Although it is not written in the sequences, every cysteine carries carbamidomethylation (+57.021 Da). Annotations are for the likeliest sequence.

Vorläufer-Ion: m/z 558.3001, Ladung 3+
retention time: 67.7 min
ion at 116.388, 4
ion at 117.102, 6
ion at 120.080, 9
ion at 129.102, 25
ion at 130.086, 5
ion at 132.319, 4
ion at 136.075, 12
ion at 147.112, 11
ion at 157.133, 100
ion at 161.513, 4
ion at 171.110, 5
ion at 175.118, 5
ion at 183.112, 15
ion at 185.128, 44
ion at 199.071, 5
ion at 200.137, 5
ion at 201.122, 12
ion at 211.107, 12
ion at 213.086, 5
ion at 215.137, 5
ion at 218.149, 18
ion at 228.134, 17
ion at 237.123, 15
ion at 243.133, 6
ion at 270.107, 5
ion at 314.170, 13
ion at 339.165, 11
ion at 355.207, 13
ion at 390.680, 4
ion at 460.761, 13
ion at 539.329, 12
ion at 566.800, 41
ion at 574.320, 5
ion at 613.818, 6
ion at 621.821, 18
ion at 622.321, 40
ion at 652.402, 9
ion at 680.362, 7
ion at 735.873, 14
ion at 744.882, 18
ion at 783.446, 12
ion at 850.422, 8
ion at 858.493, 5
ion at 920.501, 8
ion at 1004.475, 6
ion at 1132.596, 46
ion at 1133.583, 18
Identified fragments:
- 147.112: y1+
- 218.149: y2+
- 355.207: y3+
- 539.329: y5+
- 652.402: y6+
- 783.446: y7+
- 920.501: y8+
- 460.761: y8++
- 1132.596: y10+
- 566.800: y10++
- 680.362: y12++
- 744.882: y13++
- 185.128: b2+
- 314.170: b3+
- 129.102: y1-H2O+
- 130.086: y1-NH3+
- 200.137: y2-H2O+
- 201.122: y2-NH3+
- 621.821: y11-H2O++
- 622.321: y11-NH3++
- 735.873: y13-H2O++
- 157.133: a2+
- 213.086: int(PD)
- 215.137: int(LE-CO)
- 228.134: int(VQ)
- 243.133: int(LE)
Candidate sequences:
* ALEVQPDHMLALHAK: 0.99
PTMs: none
Theoretical neutral mass: 1671.8767 Da
Precursor error: +1.1 ppm
Share of listed intensity explained: 76%
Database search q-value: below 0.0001

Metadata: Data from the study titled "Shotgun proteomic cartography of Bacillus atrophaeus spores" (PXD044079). The analysed material came from Bacillus atrophaeus ATCC 9372. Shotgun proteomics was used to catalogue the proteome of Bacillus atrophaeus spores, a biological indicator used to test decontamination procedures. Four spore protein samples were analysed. Recorded for this sample: strain: ATCC 9372; material: spores; extract: SDS-PAGE single band, trypsin digest. Proteolysis: trypsin. The mass spectrometer was Q Exactive HF.